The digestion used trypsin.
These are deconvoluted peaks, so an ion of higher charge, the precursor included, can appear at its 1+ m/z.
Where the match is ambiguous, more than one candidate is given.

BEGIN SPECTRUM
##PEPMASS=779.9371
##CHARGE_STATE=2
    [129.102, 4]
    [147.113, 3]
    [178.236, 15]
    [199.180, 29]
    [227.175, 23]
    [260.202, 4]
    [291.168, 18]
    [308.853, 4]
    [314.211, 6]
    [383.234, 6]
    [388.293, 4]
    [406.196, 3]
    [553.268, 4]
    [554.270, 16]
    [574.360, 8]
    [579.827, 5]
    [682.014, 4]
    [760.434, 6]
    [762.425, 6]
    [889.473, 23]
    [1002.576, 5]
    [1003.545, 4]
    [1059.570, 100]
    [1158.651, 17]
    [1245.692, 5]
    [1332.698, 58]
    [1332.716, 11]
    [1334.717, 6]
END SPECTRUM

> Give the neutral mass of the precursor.
Evaluating 2 × (m/z − 1.00728) gives 1557.860 Da.

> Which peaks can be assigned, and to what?
147.113: y1+ +K
260.202: y2+ +L
388.293: y3+ +K
574.360: y5+ +GE
760.434: y7+ +AD
889.473: y8+ +E
1059.570: y10+ +GI
1158.651: y11+ +V
579.827: y11++
1245.692: y12+ +S
1332.698: y13+ +S
227.175: b2+ +IL
314.211: b3+ +S
129.102: y1-H2O+
383.234: b4-H2O+
199.180: a2+

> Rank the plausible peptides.
* ILSSVGIEADGEKLK: very strong

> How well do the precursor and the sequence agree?
The mass error is -1.1 ppm, as the calculated m/z is 779.9380.